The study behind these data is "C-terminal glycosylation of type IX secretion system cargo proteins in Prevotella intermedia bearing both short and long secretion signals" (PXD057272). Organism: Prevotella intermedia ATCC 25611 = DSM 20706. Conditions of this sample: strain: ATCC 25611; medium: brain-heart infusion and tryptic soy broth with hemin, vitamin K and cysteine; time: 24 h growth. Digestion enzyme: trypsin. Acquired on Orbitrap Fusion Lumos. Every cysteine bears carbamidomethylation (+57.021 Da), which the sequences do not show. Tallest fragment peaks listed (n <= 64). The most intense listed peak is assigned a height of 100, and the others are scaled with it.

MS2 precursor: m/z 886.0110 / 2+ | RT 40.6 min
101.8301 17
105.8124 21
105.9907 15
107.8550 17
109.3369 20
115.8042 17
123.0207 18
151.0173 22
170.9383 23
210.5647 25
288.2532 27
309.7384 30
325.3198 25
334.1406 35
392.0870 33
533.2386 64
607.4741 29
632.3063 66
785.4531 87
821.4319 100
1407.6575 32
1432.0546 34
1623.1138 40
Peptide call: (+26)-YSGAQVLLKPAAAGTGLK (40%)
Peak identities: b3 at 334.1406, b5 at 533.2386, b6 at 632.3063, y9 at 785.4531